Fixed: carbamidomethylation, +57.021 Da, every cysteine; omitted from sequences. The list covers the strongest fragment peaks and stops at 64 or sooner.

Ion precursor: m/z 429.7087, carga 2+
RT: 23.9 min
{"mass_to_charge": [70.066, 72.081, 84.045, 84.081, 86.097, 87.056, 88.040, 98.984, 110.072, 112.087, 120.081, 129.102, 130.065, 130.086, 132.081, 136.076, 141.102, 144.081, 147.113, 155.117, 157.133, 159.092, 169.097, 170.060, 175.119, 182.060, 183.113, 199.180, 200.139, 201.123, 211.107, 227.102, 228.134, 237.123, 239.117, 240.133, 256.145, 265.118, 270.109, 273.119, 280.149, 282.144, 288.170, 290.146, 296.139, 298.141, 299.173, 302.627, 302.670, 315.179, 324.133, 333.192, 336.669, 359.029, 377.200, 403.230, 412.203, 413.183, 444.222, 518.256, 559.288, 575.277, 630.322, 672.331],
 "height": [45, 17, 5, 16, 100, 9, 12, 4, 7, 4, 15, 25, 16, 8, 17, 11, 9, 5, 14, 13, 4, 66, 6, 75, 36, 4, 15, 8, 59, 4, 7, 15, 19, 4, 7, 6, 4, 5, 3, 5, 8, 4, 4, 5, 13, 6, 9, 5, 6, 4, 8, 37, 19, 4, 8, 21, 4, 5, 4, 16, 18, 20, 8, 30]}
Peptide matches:
1. WPGDLDR (confidence 99%)
Monoisotopic mass: 857.4032 Da
Explained intensity: 40%
Residues whose order the peaks leave open: none
Peak assignments: 70.066 [imm P], 86.097 [imm L/I], 88.040 [imm D], 112.087 [imm R-17], 159.092 [imm W], 175.119 [y1], 256.145 [a2], 270.109 [internal-PGD], 273.119 [y2-17], 290.146 [y2], 336.669 [y6(2+)], 403.230 [y3], 518.256 [y4], 575.277 [y5], 672.331 [y6]

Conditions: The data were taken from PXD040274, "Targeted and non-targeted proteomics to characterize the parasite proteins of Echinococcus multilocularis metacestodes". Sampled organism(s): Echinococcus multilocularis. Recorded for this sample: material: metacestode vesicle tissue; method: nanoLC C18, Q Exactive, data-dependent label-free. Digestion: trypsin. For these spectra the fragmentation method was HCD.